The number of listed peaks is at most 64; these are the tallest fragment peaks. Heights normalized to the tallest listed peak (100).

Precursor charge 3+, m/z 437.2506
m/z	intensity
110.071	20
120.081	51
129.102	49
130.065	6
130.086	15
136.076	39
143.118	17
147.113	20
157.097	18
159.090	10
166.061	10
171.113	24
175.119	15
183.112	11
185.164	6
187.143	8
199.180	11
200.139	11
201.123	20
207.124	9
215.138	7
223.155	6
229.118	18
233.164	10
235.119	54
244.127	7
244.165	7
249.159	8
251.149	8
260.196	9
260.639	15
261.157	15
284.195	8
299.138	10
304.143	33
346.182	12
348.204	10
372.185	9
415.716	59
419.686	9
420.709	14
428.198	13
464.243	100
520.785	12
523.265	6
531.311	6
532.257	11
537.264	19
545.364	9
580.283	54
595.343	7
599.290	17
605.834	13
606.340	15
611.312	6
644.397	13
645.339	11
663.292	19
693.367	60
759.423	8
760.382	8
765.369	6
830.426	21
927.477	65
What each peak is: y1 +R = 175.119, y4 +SNF = 523.265, y5 +G = 580.283, y6 +L = 693.367, y7 +H = 830.426, y7++ = 415.716, y8 +P = 927.477, y8++ = 464.243, y9++ +L = 520.785, y11++ +GI = 605.834, b2 +VG = 157.097, a2 = 129.102, int(GI-CO) = 143.118, int(GI) = 171.113, int(PH-CO) = 207.124, int(HL-CO) = 223.155, int(PH) = 235.119, int(HL) = 251.149, int(GIL) = 284.195, int(LPH) = 348.204, int(LGSN) = 372.185, imm H = 110.071, imm F = 120.081, y11++ isotope = 606.340
Sequences that fit: {"VGILPHLGSNFR": "99%"}
Molecular formula: C60H96N18O15
Monoisotopic mass: 1308.7303 Da
Error: -0.2 ppm
Bonds covered: 9 of 11
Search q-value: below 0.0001
Neutral mass: 1308.730 Da
Order taken from the database: S9-F11

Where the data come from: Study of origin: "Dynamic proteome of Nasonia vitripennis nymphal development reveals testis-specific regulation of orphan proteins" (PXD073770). The sample was obtained from Nasonia vitripennis. Protein cleavage by trypsin. Spectrometer: Q Exactive HF.